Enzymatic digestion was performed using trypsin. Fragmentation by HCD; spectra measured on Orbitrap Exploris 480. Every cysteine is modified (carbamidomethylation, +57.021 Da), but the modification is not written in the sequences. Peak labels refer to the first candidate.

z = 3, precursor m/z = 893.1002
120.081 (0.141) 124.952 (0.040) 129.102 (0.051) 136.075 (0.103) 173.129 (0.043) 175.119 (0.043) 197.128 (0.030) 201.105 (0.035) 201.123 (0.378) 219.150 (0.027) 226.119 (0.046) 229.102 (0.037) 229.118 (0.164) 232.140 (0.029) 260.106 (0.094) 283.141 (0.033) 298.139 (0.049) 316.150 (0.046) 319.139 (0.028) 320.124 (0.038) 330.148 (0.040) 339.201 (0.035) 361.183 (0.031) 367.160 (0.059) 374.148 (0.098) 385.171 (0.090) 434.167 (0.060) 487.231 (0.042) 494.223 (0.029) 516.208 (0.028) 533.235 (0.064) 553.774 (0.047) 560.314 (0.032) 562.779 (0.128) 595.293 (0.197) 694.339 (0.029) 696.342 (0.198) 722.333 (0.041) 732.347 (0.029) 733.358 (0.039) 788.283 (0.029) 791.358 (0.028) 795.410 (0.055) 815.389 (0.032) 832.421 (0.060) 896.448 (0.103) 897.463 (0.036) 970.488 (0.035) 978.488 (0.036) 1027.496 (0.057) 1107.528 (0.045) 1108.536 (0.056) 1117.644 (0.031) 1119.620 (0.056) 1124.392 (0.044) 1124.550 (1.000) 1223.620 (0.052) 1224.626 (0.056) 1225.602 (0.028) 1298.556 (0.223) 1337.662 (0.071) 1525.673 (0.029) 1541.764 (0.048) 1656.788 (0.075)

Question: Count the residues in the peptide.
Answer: It has 25 residues.

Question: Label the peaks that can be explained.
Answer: 120.081 (F immonium), 136.075 (Y immonium), 175.119 (y1), 197.128 (int VP), 201.105 (int PM-CO), 201.123 (a2), 229.102 (int PM), 229.118 (b2), 232.140 (y2), 298.139 (b3-H2O), 316.150 (b3), 319.139 (int GFN), 320.124 (int DGF), 330.148 (int PMT), 361.183 (y3), 385.171 (b4-H2O), 434.167 (int DGFN), 553.774 (y10-H2O 2+), 562.779 (y10 2+), 595.293 (y5), 694.339 (a7), 696.342 (y6), 722.333 (b7), 791.358 (b8-H2O), 795.410 (y7), 978.488 (y18 2+), 1027.496 (y9), 1107.528 (y10-NH3), 1108.536 (y10-NH3 iso1), 1124.550 (y10), 1223.620 (y11), 1224.626 (y11 iso1), 1337.662 (y12), 1541.764 (y14), 1656.788 (y15)

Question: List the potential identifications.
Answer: DLSSYGVSLVDGFNVPMTVTPHEGR (0.99)

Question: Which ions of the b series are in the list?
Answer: b2, b3 and b7.

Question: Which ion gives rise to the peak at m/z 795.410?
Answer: You are looking at y7 at m/z 795.410, which corresponds to the last 7 residues (VTPHEGR), charge 1+.

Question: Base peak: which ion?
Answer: Ion: y10. m/z: 1124.550. Corresponds to the last 10 residues (PMTVTPHEGR), charge 1+.

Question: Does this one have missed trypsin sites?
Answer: Missed cleavages: none.